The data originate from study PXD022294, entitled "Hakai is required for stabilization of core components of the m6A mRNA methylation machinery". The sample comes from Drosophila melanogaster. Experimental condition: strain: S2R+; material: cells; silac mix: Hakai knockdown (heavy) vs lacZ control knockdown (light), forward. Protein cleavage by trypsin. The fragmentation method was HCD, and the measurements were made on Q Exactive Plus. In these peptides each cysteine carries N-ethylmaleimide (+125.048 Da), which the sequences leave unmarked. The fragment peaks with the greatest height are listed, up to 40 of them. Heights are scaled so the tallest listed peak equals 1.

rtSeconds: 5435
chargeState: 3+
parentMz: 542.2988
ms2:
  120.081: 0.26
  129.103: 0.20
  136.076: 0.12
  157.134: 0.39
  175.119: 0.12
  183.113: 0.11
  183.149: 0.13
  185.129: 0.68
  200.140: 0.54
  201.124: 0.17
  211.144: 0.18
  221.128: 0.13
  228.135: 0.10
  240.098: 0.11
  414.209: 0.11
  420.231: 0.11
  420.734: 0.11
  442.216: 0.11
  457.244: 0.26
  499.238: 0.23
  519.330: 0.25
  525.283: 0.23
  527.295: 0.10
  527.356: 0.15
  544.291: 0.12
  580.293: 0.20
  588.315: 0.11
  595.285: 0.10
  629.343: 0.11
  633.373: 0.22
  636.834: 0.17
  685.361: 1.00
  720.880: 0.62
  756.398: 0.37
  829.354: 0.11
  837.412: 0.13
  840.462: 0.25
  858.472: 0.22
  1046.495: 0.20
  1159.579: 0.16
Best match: IAAPLLCDKESAIR (very strong)
Error: +5.6 ppm | Share of listed intensity explained: 50% | Protein: GH12023p (Dmel\CG10286, Q9VI15) | Position in protein: 78-91 | Taxon: Drosophila melanogaster | Stretches of unproven order: C7-I13
Peak assignments:
ion	m/z
a2	157.134
y1	175.119
int PL-CO	183.149
b2	185.129
int PL	211.144
y11 3+	457.244
y9 2+	580.293
y10 2+	636.834
y11 2+	685.361
y12 2+	720.880
y13 2+	756.398
y8	1046.495
y9	1159.579